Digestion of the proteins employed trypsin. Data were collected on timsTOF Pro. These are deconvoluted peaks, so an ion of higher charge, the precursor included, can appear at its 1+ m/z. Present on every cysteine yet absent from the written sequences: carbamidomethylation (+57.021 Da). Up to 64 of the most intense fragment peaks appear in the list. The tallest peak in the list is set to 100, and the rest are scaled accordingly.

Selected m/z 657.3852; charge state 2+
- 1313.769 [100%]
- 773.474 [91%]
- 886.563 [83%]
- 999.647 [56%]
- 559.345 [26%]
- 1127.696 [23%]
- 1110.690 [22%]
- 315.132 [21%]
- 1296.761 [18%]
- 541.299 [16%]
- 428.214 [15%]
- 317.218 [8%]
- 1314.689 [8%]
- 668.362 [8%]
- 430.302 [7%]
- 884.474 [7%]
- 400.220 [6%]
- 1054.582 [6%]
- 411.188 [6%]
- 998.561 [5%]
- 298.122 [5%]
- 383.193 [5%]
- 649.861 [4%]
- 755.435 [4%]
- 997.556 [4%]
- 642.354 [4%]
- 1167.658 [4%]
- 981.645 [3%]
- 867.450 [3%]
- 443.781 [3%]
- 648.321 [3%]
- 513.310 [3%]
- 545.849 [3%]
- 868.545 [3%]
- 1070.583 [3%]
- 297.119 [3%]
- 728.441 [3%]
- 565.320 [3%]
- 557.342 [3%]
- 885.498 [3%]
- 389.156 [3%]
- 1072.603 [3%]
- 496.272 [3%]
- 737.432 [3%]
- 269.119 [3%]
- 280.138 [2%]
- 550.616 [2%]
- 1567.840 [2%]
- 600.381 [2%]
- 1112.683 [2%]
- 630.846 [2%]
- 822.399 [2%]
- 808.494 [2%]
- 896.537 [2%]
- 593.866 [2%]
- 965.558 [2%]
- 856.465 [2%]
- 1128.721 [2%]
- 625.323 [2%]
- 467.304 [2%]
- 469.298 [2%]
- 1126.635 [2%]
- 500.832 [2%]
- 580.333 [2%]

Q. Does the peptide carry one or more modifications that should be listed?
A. Yes. To be listed: hydroxyisobutyrylation on K6.

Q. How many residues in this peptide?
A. Number of residues: 11.

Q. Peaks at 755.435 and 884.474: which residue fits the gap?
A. The gap equals 129.039 and corresponds to glutamate (E), which has a residue mass of 129.043.

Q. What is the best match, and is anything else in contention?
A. DAQLIK(+86.04)ELGLK
Est. probability: 0.90

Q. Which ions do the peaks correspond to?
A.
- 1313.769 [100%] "precursor"
- 773.474 [91%] "y6"
- 886.563 [83%] "y7"
- 999.647 [56%] "y8"
- 559.345 [26%] "y5"
- 1127.696 [23%] "y9"
- 1110.690 [22%] "y9-NH3"
- 315.132 [21%] "b3"
- 1296.761 [18%] "n/a"
- 541.299 [16%] "b5"
- 428.214 [15%] "b4"
- 317.218 [8%] "y3"
- 1314.689 [8%] "n/a"
- 668.362 [8%] "n/a"
- 430.302 [7%] "y4"
- 884.474 [7%] "b7"
- 400.220 [6%] "a4"
- 1054.582 [6%] "b9"
- 411.188 [6%] "b4-NH3"
- 998.561 [5%] "n/a"
- 298.122 [5%] "n/a"
- 383.193 [5%] "n/a"
- 649.861 [4%] "n/a"
- 755.435 [4%] "b6"
- 997.556 [4%] "b8"
- 642.354 [4%] "n/a"
- 1167.658 [4%] "b10"
- 981.645 [3%] "y8-H2O"
- 867.450 [3%] "b7-NH3"
- 443.781 [3%] "y7++"
- 648.321 [3%] "n/a"
- 513.310 [3%] "n/a"
- 545.849 [3%] "n/a"
- 868.545 [3%] "y7-H2O"
- 1070.583 [3%] "n/a"
- 297.119 [3%] "b3-H2O"
- 728.441 [3%] "n/a"
- 565.320 [3%] "n/a"
- 557.342 [3%] "n/a"
- 885.498 [3%] "n/a"
- 389.156 [3%] "n/a"
- 1072.603 [3%] "n/a"
- 496.272 [3%] "n/a"
- 737.432 [3%] "n/a"
- 269.119 [3%] "n/a"
- 280.138 [2%] "n/a"
- 550.616 [2%] "n/a"
- 1567.840 [2%] "n/a"
- 600.381 [2%] "n/a"
- 1112.683 [2%] "n/a"
- 630.846 [2%] "n/a"
- 822.399 [2%] "n/a"
- 808.494 [2%] "n/a"
- 896.537 [2%] "n/a"
- 593.866 [2%] "n/a"
- 965.558 [2%] "n/a"
- 856.465 [2%] "n/a"
- 1128.721 [2%] "n/a"
- 625.323 [2%] "n/a"
- 467.304 [2%] "n/a"
- 469.298 [2%] "n/a"
- 1126.635 [2%] "n/a"
- 500.832 [2%] "n/a"
- 580.333 [2%] "n/a"